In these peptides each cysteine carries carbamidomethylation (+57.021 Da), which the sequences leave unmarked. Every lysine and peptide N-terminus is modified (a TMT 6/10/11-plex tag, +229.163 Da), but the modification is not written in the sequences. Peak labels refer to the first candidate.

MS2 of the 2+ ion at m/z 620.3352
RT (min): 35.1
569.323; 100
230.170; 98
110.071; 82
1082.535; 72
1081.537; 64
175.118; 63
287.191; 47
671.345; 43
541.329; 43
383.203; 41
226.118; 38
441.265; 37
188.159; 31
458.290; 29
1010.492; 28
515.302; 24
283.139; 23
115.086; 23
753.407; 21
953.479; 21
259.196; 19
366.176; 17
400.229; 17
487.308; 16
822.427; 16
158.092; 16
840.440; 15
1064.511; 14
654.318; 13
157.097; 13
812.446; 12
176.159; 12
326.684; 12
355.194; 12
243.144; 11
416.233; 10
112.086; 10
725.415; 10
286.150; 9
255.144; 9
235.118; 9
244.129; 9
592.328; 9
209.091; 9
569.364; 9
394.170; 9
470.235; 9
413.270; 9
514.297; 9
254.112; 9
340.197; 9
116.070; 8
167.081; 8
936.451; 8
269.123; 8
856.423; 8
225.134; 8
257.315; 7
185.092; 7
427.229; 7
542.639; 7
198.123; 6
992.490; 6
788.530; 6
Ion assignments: 175.118 -> y1 +R | 400.229 -> y3 +PQ | 671.345 -> y6 +PSS | 856.423 -> y8 +GQ | 953.479 -> y9 +P | 287.191 -> b1 +G | 441.265 -> b3 +PG | 569.323 -> b4 +Q | 753.407 -> b6 +PS | 840.440 -> b7 +S | 158.092 -> y1-NH3 | 286.150 -> y2-NH3 | 383.203 -> y3-NH3 | 470.235 -> y4-NH3 | 654.318 -> y6-NH3 | 936.451 -> y9-NH3 | 822.427 -> b7-H2O | 259.196 -> a1 | 413.270 -> a3 | 541.329 -> a4 | 725.415 -> a6 | 812.446 -> a7 | 283.139 -> int PGQ | 112.086 -> R-NH3 immonium | 230.170 -> whole tag
Candidate: GPGQPSSPQR (prob. 99%)
Modifications: only the fixed ones; Elemental formula: C49[13C]4H87N16[15N]O17; Calculated monoisotopic mass: 1238.6570 Da; Mass error: -1.0 ppm; Explained intensity: 51%; Bonds covered: 7 of 9; Protein: CD2 antigen cytoplasmic tail-binding protein 2 (CD2BP2, O95400); Position in protein: 189-198; Organism: Homo sapiens; Observed mass: 1238.656 Da

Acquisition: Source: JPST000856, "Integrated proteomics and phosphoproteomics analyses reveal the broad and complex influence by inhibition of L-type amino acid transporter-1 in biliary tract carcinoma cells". The biological material was derived from Homo sapiens. Sample details: strain: KKU-100; material: biliary tract cancer cells; extract: whole proteome. The proteins were cleaved with trypsin. Acquired on Q Exactive.